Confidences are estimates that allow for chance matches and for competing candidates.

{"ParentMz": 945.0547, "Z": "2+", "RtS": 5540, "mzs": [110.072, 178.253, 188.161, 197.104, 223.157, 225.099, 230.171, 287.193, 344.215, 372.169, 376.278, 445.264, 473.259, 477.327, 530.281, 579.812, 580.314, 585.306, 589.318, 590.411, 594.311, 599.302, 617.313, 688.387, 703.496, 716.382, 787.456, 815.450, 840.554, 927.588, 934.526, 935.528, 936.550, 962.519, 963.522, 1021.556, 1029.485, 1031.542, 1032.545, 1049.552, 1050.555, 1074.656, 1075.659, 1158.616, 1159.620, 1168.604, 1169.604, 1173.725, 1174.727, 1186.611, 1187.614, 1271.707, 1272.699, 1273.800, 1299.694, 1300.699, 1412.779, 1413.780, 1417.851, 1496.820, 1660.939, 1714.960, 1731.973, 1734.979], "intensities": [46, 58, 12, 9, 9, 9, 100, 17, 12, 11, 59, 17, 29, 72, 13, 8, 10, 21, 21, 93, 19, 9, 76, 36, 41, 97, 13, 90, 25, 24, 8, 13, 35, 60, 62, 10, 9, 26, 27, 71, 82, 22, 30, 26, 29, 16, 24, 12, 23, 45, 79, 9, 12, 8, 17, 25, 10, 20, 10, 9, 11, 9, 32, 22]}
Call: (+229.16)-GGEGSVVFSHILTK(+229.16), probability 99%
Formula: C80[13C]8H143N19[15N]2O24; Precursor error: +6.6 ppm; Matched intensity: 75%; Bonds covered: 13 of 13; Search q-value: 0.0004; From protein: Cupin 2 conserved barrel domain protein (Dhaf_0788, B8FWW6); Residues: 15-28; Measured neutral mass: 1888.095 Da; Stretches of unproven order: none
Annotated peaks:
230.17  tag ion
716.38  b(6)
590.41  y(3)
815.45  b(7)
1050.56  b(9) 13C
617.31  b(5)
477.33  y(2)
1049.55  b(9)
963.52  b(8) 13C
962.52  b(8)
376.28  y(1)
110.07  Imm-H
1186.61  b(10)
703.50  y(4)
688.39  a(6)
473.26  b(3)
1159.62  a(10) 13C
1032.55  b(9)-H2O 13C
1158.62  a(10)
1031.54  b(9)-H2O
1300.70  b(11) 13C
840.55  y(5)
927.59  y(6)
1074.66  y(7)
589.32  a(5)
287.19  b(1)
445.26  a(3)
1299.69  b(11)
1168.60  b(10)-H2O
787.46  a(7)
530.28  b(4)
344.22  b(2)
1173.73  y(8)
372.17  FSH internal
1412.78  b(12)
1021.56  a(9)
225.10  SH internal
1271.71  a(11)
197.10  SH-CO internal
599.30  b(5)-H2O
934.53  a(8)

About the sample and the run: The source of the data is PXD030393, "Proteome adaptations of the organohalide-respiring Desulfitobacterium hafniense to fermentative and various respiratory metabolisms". The sample was taken from Desulfitobacterium hafniense DCB-2. Sample details: strain: DCB-2; material: cells; extract: OFF-Gel peptide fraction; fraction: 09. Enzymatic digestion was performed using trypsin. Acquired on Orbitrap Fusion Lumos with HCD.